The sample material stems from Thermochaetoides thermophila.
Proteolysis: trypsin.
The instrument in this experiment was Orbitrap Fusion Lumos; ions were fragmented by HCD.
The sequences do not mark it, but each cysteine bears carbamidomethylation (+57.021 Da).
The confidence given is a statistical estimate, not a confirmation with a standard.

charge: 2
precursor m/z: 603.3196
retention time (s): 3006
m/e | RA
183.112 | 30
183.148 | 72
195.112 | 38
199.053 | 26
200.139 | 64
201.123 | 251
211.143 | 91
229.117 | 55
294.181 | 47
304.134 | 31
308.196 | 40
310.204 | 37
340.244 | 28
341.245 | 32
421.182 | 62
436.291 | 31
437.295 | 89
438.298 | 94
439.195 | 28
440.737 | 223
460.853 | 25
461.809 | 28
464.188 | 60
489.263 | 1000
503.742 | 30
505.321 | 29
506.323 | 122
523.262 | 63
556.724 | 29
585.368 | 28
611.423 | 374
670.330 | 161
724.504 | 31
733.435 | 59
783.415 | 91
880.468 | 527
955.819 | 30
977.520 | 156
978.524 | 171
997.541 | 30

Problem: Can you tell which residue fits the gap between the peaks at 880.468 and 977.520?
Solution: Taking the difference yields 97.052, in agreement with proline (P), residue mass 97.053.

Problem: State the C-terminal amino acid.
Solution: Arginine, symbol R.

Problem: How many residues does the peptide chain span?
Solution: 10 residues.

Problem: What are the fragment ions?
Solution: 523.262 (y_4); 670.330 (y_5 +F); 783.415 (y_6 +L); 880.468 (y_7 +P); 440.737 (y_7^2+); 977.520 (y_8 +P); 489.263 (y_8^2+); 229.117 (b_2 +DL); 201.123 (a_2); 183.148 (int. LP-28); 195.112 (int. PP); 211.143 (int. LP); 308.196 (int. LPP); 978.524 (y_8 13C)

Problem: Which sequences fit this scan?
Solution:
- DLPPLFNFSR (0.99)

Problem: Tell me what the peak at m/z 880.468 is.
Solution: The m/z 880.468 peak is y_7, meaning the last 7 residues (PLFNFSR), charge 1+.

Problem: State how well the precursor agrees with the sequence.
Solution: The calculated value is m/z 603.3193, and the resulting error is +0.5 ppm.

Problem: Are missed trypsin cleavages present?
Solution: Missed cleavages: none.